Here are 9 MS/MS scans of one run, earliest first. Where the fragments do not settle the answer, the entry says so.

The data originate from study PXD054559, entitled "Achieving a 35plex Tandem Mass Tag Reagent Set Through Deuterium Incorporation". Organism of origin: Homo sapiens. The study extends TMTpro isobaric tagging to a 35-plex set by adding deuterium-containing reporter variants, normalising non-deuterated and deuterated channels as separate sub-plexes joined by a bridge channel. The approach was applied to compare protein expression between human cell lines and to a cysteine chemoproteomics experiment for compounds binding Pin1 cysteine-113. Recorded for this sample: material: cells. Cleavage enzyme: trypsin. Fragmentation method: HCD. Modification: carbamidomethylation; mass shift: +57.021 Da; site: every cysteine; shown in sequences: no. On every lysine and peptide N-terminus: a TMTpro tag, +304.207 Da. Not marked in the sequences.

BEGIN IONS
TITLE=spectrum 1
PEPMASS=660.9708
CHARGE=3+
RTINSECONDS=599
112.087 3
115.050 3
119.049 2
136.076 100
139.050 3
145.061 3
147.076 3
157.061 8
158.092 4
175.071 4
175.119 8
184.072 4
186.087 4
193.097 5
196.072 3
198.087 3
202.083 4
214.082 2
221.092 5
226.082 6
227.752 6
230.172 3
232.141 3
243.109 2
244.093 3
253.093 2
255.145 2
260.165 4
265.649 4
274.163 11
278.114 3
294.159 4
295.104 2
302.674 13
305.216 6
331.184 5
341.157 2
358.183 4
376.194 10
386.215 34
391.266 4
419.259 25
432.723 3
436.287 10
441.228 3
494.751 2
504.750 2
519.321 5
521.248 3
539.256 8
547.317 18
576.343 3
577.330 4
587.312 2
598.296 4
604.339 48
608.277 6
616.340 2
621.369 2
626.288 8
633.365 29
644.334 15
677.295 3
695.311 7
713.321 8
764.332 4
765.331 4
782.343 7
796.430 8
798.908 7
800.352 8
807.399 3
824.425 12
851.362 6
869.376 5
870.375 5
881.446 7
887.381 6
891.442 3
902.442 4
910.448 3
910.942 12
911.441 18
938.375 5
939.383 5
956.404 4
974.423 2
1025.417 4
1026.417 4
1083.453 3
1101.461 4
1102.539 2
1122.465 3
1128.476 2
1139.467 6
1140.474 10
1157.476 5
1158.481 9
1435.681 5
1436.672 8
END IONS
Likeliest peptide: NQGGYGGSSSS(-h2o)SSYGSGR (0.25); alternatively NQGGYGGSSS(-h2o)SSSYGSGR (0.15); alternatively NQGGYGGSSSSS(-h2o)SYGSGR (0.15); alternatively NQGGYGGSS(-h2o)SSSSYGSGR (0.10)
Peak labels, taking the likeliest candidate: 175.119 (y1 +R), 232.141 (y2 +G), 376.194 (y4 +GS), 539.256 (y5 +Y), 626.288 (y6 +S), 713.321 (y7 +S), 782.343 (y8 +S(-h2o)), 869.376 (y9 +S), 956.404 (y10 +S), 1157.476 (y13 +GGS), 419.259 (b1 +N), 547.317 (b2 +Q), 604.339 (b3 +G), 824.425 (b5 +GY), 881.446 (b6 +G), 158.092 (y1-NH3), 358.183 (y4-H2O), 521.248 (y5-H2O), 608.277 (y6-H2O), 695.311 (y7-H2O), 764.332 (y8-H2O), 851.362 (y9-H2O), 939.383 (y10-NH3), 1025.417 (y11-H2O), 1026.417 (y11-NH3), 1139.467 (y13-H2O), 587.312 (b3-NH3), 644.334 (b4-NH3), 807.399 (b5-NH3), 391.266 (a1), 519.321 (a2), 576.343 (a3), 796.430 (a5), 115.050 (int. GG), 139.050 (int. SS(-h2o)-H2O), 145.061 (int. GS), 147.076 (int. SS-CO), 157.061 (int. SS(-h2o)), 175.071 (int. SS), 184.072 (int. GGS-H2O), 186.087 (int. QG), 193.097 (int. GY-CO), 202.083 (int. GGS), 221.092 (int. GY), 226.082 (int. SSS(-h2o)-H2O), 243.109 (int. QGG), 244.093 (int. SSS(-h2o)), 278.114 (int. GGY), 112.087 (imm. R-NH3), 136.076 (imm. Y), 305.216 (intact tag), 870.375 (y9+i)

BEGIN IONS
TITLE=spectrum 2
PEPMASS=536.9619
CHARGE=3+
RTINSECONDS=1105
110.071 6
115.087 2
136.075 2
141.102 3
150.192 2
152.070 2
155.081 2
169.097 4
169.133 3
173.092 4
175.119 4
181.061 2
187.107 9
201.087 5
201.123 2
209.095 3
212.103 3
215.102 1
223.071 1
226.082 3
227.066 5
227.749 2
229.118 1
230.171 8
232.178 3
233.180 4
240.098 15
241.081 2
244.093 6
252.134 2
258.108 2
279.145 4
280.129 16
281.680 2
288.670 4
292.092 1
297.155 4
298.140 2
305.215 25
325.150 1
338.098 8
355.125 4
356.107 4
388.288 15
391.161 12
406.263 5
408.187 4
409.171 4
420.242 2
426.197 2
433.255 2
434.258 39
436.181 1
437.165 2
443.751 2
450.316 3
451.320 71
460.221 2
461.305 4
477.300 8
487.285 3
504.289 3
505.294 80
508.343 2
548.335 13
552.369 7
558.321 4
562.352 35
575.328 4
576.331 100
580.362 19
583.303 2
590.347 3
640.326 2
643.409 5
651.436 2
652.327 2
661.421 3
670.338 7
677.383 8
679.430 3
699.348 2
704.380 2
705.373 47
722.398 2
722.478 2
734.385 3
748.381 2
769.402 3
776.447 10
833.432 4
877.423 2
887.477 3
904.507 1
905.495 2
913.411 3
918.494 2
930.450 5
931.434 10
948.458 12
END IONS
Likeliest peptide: EAAEQDVE(-h2o)K (0.75); alternatively EAAEQD(-h2o)VEK (0.10)
Peak labels, taking the likeliest candidate: 451.320 (y1 +K), 562.352 (y2 +E(-h2o)), 281.680 (y2²⁺), 661.421 (y3 +V), 776.447 (y4 +D), 904.507 (y5 +Q), 434.258 (b1 +E), 505.294 (b2 +A), 576.331 (b3 +A), 705.373 (b4 +E), 833.432 (b5 +Q), 948.458 (b6 +D), 643.409 (y3-H2O), 887.477 (y5-NH3), 443.751 (y5-H2O²⁺), 487.285 (b2-H2O), 558.321 (b3-H2O), 930.450 (b6-H2O), 931.434 (b6-NH3), 406.263 (a1), 477.300 (a2), 548.335 (a3), 677.383 (a4), 173.092 (int. AE-CO), 187.107 (int. DV-CO), 201.087 (int. AE), 215.102 (int. DV), 240.098 (int. EQ-H2O), 244.093 (int. QD), 258.108 (int. EQ), 305.215 (intact tag)

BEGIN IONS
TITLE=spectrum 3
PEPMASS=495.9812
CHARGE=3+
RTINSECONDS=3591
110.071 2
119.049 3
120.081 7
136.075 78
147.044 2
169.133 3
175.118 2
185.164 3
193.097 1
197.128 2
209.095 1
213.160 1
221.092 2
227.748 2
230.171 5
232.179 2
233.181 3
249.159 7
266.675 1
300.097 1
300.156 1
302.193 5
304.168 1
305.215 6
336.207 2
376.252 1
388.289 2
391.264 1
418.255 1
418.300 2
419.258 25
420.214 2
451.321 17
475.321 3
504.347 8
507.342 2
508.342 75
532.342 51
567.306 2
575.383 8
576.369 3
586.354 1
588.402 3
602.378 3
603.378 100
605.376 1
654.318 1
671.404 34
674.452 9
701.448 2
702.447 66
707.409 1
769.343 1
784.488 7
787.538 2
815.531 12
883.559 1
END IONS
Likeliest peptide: NLAVLYGK (0.99)
Peak labels: 451.321 (y1 +K), 508.342 (y2 +G), 671.404 (y3 +Y), 336.207 (y3²⁺), 784.488 (y4 +L), 883.559 (y5 +V), 419.258 (b1 +N), 532.342 (b2 +L), 603.378 (b3 +A), 702.447 (b4 +V), 815.531 (b5 +L), 586.354 (b3-NH3), 391.264 (a1), 504.347 (a2), 575.383 (a3), 674.452 (a4), 787.538 (a5), 185.164 (int. VL-CO), 193.097 (int. YG-CO), 213.160 (int. VL), 221.092 (int. YG), 136.075 (imm. Y), 305.215 (intact tag)

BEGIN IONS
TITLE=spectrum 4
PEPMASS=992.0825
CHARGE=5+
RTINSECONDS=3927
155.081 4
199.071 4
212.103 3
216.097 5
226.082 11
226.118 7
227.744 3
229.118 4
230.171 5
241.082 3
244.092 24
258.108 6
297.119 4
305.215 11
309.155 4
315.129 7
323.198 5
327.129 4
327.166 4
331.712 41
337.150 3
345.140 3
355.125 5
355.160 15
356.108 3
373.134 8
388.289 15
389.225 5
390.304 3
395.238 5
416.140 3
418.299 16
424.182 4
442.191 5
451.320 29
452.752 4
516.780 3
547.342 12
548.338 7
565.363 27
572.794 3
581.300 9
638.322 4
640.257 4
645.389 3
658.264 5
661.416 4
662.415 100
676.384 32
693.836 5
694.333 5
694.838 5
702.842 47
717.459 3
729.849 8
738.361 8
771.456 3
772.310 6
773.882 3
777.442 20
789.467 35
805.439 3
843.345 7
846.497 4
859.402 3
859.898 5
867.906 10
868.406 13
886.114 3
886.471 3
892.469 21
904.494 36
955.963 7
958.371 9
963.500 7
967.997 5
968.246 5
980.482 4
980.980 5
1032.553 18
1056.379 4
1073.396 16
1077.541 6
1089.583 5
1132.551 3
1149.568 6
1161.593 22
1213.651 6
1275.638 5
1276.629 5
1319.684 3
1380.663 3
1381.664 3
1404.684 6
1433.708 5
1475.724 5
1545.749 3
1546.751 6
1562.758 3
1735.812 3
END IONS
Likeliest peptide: IEELDQENEAALEN(deam)GIKNEENTEPGAESSENADDPNK (0.45); alternatively IEELDQENEAALENGIKNEEN(deam)TEPGAESSENADDPNK (0.15); alternatively IEELDQENEAALENGIKN(deam)EENTEPGAESSENADDPNK (0.15); alternatively IEELDQENEAALENGIKNEENTEPGAESSENADDPNK with an M+1 precursor (0.10)
Peak labels, taking the likeliest candidate: 451.320 (y1 +K), 565.363 (y2 +N), 662.415 (y3 +P), 331.712 (y3²⁺), 777.442 (y4 +D), 389.225 (y4²⁺), 892.469 (y5 +D), 963.500 (y6 +A), 1077.541 (y7 +N), 1380.663 (y10 +SSE), 867.906 (y14²⁺), 418.299 (b1 +I), 547.342 (b2 +E), 676.384 (b3 +E), 789.467 (b4 +L), 904.494 (b5 +D), 1032.553 (b6 +Q), 1161.593 (b7 +E), 1275.638 (b8 +N), 1404.684 (b9 +E), 1475.724 (b10 +A), 1546.751 (b11 +A), 548.338 (y2-NH3), 645.389 (y3-NH3), 323.198 (y3-NH3²⁺), 859.402 (y14-NH3²⁺), 771.456 (b4-H2O), 390.304 (a1), 155.081 (int. PG), 212.103 (int. PN), 216.097 (int. NT), 226.118 (int. PGA), 229.118 (int. LD), 244.092 (int. DQ), 258.108 (int. QE), 297.119 (int. NEA-H2O), 315.129 (int. NEA), 327.129 (int. DPN), 345.140 (int. ENT), 355.125 (int. DQE-H2O), 355.160 (int. EPGA), 373.134 (int. DQE), 416.140 (int. NADD), 442.191 (int. NTEP), 717.459 (int. GIKN), 805.439 (int. KNEE), 305.215 (intact tag), 859.898 (y14-NH3²⁺+i), 868.406 (y14²⁺+i), 1381.664 (y10+i)

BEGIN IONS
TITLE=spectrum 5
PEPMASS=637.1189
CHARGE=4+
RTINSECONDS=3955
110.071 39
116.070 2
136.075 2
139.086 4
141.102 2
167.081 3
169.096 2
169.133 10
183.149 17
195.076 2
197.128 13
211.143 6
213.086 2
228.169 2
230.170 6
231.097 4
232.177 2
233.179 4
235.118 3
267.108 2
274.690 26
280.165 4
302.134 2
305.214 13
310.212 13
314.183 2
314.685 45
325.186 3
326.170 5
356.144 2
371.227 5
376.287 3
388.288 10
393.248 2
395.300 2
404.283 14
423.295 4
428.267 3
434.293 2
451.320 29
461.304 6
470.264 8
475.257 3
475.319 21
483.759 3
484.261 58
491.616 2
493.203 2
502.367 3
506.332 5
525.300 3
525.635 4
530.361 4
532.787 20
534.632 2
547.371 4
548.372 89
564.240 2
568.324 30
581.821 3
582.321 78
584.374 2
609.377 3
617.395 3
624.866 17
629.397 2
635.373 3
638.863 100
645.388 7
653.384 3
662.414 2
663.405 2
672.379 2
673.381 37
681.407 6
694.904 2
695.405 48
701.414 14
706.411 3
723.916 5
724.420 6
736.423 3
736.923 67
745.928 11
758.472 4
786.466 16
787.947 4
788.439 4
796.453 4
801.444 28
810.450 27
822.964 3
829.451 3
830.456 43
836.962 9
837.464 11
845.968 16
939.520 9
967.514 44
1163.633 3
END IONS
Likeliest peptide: VAPEEHPVLLTEAPLN(-nh3)PK (0.60)
Peak labels: 451.320 (y1 +K), 548.372 (y2 +P), 274.690 (y2²⁺), 645.388 (y3 +N(-nh3)), 758.472 (y4 +L), 428.267 (y5²⁺ +P), 635.373 (y9²⁺), 404.283 (b1 +V), 475.319 (b2 +A), 701.414 (b4 +PE), 830.456 (b5 +E), 967.514 (b6 +H), 484.261 (b6²⁺), 532.787 (b7²⁺ +P), 1163.633 (b8 +V), 582.321 (b8²⁺), 638.863 (b9²⁺ +L), 695.405 (b10²⁺ +L), 745.928 (b11²⁺ +T), 810.450 (b12²⁺ +E), 845.968 (b13²⁺ +A), 434.293 (y1-NH3), 530.361 (y2-H2O), 314.685 (y3-NH3²⁺), 371.227 (y4-NH3²⁺), 475.257 (b6-H2O²⁺), 736.923 (b11-H2O²⁺), 801.444 (b12-H2O²⁺), 836.962 (b13-H2O²⁺), 376.287 (a1), 939.520 (a6), 141.102 (int. AP-CO), 167.081 (int. N(-nh3)P-CO), 169.096 (int. AP), 169.133 (int. PV-CO), 183.149 (int. PL-CO), 195.076 (int. N(-nh3)P), 197.128 (int. PV), 211.143 (int. PL), 213.086 (int. TE-H2O), 231.097 (int. TE), 235.118 (int. HP), 267.108 (int. EH), 302.134 (int. TEA), 310.212 (int. PVL), 356.144 (int. PEE), 423.295 (int. PVLL), 493.203 (int. PEEH), 653.384 (int. PVLLTE), 110.071 (imm. H), 305.214 (intact tag), 837.464 (b13-H2O²⁺+i)

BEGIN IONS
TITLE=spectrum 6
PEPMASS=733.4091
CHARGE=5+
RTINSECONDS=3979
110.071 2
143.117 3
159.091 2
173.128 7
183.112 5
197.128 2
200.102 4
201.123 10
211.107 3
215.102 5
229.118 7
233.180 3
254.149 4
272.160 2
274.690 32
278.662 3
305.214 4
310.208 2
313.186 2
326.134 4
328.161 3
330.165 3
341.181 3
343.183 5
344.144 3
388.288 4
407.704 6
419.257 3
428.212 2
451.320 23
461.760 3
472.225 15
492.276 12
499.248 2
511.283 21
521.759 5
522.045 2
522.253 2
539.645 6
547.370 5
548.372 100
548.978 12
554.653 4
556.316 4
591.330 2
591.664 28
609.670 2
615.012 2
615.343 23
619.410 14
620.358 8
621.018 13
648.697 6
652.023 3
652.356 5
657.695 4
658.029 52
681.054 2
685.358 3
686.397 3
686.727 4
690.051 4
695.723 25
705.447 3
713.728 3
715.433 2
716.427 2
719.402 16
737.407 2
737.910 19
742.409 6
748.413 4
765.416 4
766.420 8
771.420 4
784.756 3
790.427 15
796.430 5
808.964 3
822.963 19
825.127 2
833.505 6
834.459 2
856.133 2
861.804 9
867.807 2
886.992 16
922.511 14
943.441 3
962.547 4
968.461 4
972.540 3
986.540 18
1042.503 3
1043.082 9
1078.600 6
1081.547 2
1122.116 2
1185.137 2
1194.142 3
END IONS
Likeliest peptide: NHEEEVKGLQAQIASSGLTVEVDAPK with an M+1 precursor (0.99)
Peak labels: 451.320 (y1 +K), 548.372 (y2 +P), 274.690 (y2²⁺), 619.410 (y3 +A), 310.208 (y3²⁺), 833.505 (y5 +VD), 962.547 (y6 +E), 419.257 (b1 +N), 556.316 (b2 +H), 278.662 (b2²⁺), 685.358 (b3 +E), 343.183 (b3²⁺), 407.704 (b4²⁺ +E), 943.441 (b5 +E), 472.225 (b5²⁺), 1042.503 (b6 +V), 521.759 (b6²⁺), 737.910 (b7²⁺ +K), 492.276 (b7³⁺), 766.420 (b8²⁺ +G), 511.283 (b8³⁺), 822.963 (b9²⁺ +L), 548.978 (b9³⁺), 886.992 (b10²⁺ +Q), 591.664 (b10³⁺), 922.511 (b11²⁺ +A), 615.343 (b11³⁺), 986.540 (b12²⁺ +Q), 658.029 (b12³⁺), 1043.082 (b13²⁺ +I), 695.723 (b13³⁺), 1078.600 (b14²⁺ +A), 719.402 (b14³⁺), 1122.116 (b15²⁺ +S), 748.413 (b15³⁺), 1194.142 (b17²⁺ +SG), 796.430 (b17³⁺), 867.807 (b19³⁺ +LT), 716.427 (y4-H2O), 1185.137 (b17-H2O²⁺), 173.128 (int. TV-CO), 183.112 (int. TV-H2O), 200.102 (int. QA), 201.123 (int. TV), 211.107 (int. EV-H2O), 215.102 (int. VD), 229.118 (int. EV), 254.149 (int. IAS-H2O), 272.160 (int. IAS), 313.186 (int. LQA), 326.134 (int. EVD-H2O), 328.161 (int. QAQ), 330.165 (int. TVE), 344.144 (int. EVD), 110.071 (imm. H), 305.214 (intact tag)

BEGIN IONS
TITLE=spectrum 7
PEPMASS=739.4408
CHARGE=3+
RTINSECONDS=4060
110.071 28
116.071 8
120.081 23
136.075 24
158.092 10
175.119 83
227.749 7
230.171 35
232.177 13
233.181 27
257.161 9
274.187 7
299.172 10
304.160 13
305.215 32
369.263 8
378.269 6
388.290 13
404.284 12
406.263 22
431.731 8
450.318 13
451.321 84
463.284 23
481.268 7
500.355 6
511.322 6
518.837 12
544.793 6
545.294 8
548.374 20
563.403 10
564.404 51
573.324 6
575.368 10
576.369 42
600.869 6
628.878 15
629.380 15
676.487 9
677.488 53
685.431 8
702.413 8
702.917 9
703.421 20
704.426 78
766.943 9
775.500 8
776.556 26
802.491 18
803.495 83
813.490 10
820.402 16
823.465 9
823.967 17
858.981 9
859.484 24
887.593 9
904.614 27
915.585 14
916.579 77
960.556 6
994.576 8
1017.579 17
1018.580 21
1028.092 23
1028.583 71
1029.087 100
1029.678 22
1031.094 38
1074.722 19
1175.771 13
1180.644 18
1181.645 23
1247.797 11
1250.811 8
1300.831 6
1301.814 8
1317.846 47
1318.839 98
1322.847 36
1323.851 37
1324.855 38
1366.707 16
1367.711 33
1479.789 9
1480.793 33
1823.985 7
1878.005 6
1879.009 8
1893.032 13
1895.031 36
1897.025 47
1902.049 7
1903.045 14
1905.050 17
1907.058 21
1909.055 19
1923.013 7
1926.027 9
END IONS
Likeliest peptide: KLGEYGFQNALIVR (0.90)
Peak labels: 175.119 (y1 +R), 274.187 (y2 +V), 500.355 (y4 +LI), 685.431 (y6 +NA), 813.490 (y7 +Q), 960.556 (y8 +F), 1017.579 (y9 +G), 1180.644 (y10 +Y), 1366.707 (y12 +GE), 1479.789 (y13 +L), 369.263 (b1²⁺ +K), 518.837 (b4²⁺ +LGE), 628.878 (b6²⁺ +YG), 702.413 (b7²⁺ +F), 823.465 (b9²⁺ +QN), 858.981 (b10²⁺ +A), 158.092 (y1-NH3), 257.161 (y2-NH3), 120.081 (imm. F), 136.075 (imm. Y), 305.215 (intact tag), 629.380 (b6²⁺+i), 702.917 (b7²⁺+i), 1018.580 (y9+i), 1181.645 (y10+i)

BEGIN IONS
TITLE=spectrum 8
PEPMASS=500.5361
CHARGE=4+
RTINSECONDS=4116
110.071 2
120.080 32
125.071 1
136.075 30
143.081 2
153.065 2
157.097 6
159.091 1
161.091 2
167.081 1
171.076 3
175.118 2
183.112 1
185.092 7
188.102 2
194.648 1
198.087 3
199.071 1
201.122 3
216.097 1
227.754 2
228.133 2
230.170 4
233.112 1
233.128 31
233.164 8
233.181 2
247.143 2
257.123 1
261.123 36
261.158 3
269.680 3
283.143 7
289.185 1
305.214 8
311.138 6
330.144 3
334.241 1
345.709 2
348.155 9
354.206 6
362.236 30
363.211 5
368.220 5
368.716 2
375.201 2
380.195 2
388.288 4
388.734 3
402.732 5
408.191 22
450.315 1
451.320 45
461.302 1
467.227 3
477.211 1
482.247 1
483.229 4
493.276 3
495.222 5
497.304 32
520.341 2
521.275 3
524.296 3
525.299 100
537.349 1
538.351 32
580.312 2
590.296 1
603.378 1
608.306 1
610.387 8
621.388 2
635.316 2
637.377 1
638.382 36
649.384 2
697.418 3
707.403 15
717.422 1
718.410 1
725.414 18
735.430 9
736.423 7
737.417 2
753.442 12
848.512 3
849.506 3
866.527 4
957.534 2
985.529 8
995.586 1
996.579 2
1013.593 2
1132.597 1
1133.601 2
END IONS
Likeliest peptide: GYISPYFINTSK with an M+1 precursor (0.99)
Peak labels: 451.320 (y1 +K), 538.351 (y2 +S), 269.680 (y2²⁺), 753.442 (y4 +NT), 866.527 (y5 +I), 1013.593 (y6 +F), 737.417 (y10²⁺), 362.236 (b1 +G), 525.299 (b2 +Y), 638.382 (b3 +I), 725.414 (b4 +S), 985.529 (b6 +PY), 1132.597 (b7 +F), 520.341 (y2-H2O), 621.388 (y3-H2O), 735.430 (y4-H2O), 368.220 (y4-H2O²⁺), 848.512 (y5-H2O), 849.506 (y5-NH3), 995.586 (y6-H2O), 707.403 (b4-H2O), 334.241 (a1), 497.304 (a2), 610.387 (a3), 697.418 (a4), 957.534 (a6), 157.097 (int. SP-CO), 167.081 (int. SP-H2O), 183.112 (int. IS-H2O), 185.092 (int. SP), 188.102 (int. NT-CO), 198.087 (int. NT-H2O), 201.122 (int. IS), 216.097 (int. NT), 228.133 (int. IN), 233.128 (int. PY-CO), 233.164 (int. FI-CO), 261.123 (int. PY), 261.158 (int. FI), 283.143 (int. YF-CO), 311.138 (int. YF), 330.144 (int. SPY-H2O), 348.155 (int. SPY), 375.201 (int. FIN), 408.191 (int. PYF), 495.222 (int. SPYF), 521.275 (int. PYFI), 635.316 (int. PYFIN), 120.080 (imm. F), 136.075 (imm. Y), 305.214 (intact tag), 1133.601 (b7+i)

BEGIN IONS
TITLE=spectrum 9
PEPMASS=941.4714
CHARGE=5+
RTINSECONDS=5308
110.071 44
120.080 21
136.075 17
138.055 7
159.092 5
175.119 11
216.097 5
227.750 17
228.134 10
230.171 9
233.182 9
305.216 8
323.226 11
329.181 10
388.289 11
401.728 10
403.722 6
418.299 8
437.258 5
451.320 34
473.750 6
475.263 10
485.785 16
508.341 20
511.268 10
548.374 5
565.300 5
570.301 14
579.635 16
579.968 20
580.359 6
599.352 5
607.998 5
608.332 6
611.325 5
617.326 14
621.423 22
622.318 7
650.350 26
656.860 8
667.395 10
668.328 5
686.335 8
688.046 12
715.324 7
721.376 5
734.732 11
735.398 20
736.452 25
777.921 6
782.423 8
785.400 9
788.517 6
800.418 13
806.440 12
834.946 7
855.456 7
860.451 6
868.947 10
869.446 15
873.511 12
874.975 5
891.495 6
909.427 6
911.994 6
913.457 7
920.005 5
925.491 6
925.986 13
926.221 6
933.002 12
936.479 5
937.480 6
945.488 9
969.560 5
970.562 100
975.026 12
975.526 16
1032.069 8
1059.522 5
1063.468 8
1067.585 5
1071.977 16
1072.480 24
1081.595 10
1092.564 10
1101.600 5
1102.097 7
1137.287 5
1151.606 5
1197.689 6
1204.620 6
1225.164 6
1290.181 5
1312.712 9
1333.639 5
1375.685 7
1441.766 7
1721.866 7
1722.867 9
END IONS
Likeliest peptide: LVLGTHTSDEQNHLVIASVQLPN(deam)DDAQFDASHYDSEK (0.30); alternatively LVLGTHTSDEQN(deam)HLVIASVQLPNDDAQFDASHYDSEK (0.15); alternatively LVLGTHTSDEQNHLVIASVQLPNDDAQ(deam)FDASHYDSEK (0.10); alternatively LVLGTHTSDEQNHLVIASVQLPNDDAQFDASHYDSEK with an M+1 precursor (0.10)
Peak labels, taking the likeliest candidate: 451.320 (y1 +K), 580.359 (y2 +E), 667.395 (y3 +S), 782.423 (y4 +D), 945.488 (y5 +Y), 1072.480 (y16²⁺), 715.324 (y16³⁺), 418.299 (b1 +L), 788.517 (b5), 800.418 (b12²⁺), 868.947 (b13²⁺ +H), 579.635 (b13³⁺), 925.491 (b14²⁺ +L), 617.326 (b14³⁺), 975.026 (b15²⁺ +V), 650.350 (b15³⁺), 688.046 (b16³⁺ +I), 1063.468 (y16-H2O²⁺), 1101.600 (b18-H2O²⁺), 1102.097 (b18-NH3²⁺), 110.071 (imm. H), 120.080 (imm. F), 136.075 (imm. Y), 305.216 (intact tag), 579.968 (b13³⁺+i), 869.446 (b13²⁺+i), 925.986 (b14²⁺+i), 975.526 (b15²⁺+i)